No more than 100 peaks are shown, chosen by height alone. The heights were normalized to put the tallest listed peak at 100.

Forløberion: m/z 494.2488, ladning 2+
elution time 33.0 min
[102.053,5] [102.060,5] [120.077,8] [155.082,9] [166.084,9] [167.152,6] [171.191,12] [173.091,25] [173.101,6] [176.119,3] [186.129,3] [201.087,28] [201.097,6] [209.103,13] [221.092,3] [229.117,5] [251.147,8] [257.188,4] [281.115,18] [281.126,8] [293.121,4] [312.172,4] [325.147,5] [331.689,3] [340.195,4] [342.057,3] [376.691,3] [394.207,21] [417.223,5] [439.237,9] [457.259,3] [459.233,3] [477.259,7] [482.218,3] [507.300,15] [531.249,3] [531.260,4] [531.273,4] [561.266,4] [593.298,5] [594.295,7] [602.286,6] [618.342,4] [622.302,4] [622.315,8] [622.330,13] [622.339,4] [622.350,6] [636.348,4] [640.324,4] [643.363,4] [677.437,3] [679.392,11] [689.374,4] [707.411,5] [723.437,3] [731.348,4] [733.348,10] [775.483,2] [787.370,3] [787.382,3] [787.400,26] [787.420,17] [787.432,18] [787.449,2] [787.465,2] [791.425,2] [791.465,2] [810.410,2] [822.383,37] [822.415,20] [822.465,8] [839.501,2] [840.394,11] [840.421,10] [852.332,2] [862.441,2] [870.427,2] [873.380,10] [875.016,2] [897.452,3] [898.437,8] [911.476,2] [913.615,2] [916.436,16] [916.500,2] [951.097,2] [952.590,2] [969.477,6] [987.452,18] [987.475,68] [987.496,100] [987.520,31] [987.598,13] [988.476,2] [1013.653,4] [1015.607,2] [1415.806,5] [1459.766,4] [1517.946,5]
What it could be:
1. AEGKAHLDF, probability 0.99
Formula: C44H66N12O14
Calculated mass: 986.4821 Da
Error: +0.9 ppm
Bonds covered: 7 of 8
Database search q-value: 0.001
Protein match: DDB1- and CUL4-associated factor 17 (DCAF17, Q5H9S7)
Stretches of unproven order: G3-K4
What each peak is: 166.084 [y1]; 281.115 [y2]; 394.207 [y3]; 531.260 [y4]; 602.286 [y5]; 787.400 [y7]; 916.436 [y8]; 201.087 [b2]; 229.117 [b5++]; 594.295 [b6]; 707.411 [b7]; 822.415 [b8]; 898.437 [y8-H2O]; 439.237 [b5-H2O]; 689.374 [b7-H2O]; 173.091 [a2]; 679.392 [a7]; 987.496 [precursor]; 102.053 [E immonium]

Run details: The sample comes from Homo sapiens. Sample conditions: strain: LCL 721.220; material: B-lymphoblast cell line; genotype: HLA-B*44:05 W147A mutant with tapasin; extract: MHC class I immunoaffinity purified peptides, acid eluted; fraction: 4. Data were acquired on peptides that had not been treated with a protease. Acquisition instrument: TripleTOF 5600.